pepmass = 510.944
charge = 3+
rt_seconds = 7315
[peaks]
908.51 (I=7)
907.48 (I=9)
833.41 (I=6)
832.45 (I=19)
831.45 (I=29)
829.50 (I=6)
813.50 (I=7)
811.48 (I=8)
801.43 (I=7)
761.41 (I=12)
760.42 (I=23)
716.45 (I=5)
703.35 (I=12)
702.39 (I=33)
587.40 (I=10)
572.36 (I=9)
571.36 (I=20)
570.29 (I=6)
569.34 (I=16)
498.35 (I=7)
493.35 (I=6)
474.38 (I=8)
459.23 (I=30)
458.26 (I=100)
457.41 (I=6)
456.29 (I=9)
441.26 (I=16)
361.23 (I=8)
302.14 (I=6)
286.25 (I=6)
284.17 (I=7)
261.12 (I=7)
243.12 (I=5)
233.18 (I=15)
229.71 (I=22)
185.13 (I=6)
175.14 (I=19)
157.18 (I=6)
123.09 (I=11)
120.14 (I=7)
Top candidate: LATMGLIEMIPWR (0.99)
PTMs: none | Elemental formula: C70H115N17O17S2 | Bond coverage: 10 of 12 | Order not fixed by the main ion series: L1-A2, M4-G5
Fragment annotation:
* 458.26 = y3
* 702.39 = y5
* 459.23 = y3 iso1
* 831.45 = y6
* 229.71 = y3^2+
* 571.36 = y4
* 175.14 = y1
* 832.45 = y6 iso1
* 441.26 = y3-NH3
* 569.34 = b6-H2O
* 703.35 = y5 iso1
* 587.40 = b6
* 456.29 = b5-H2O
* 572.36 = y4 iso1
* 474.38 = b5
* 811.48 = b8-H2O
* 361.23 = y2
* 813.50 = y6-H2O
* 829.50 = b8
* 185.13 = b2
* 286.25 = b3
* 570.29 = b6-H2O iso1

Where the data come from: The digesting enzyme was trypsin. Data were collected with HCD fragmentation on Orbitrap Fusion. The fragment scans are low resolution (about ±0.5 m/z).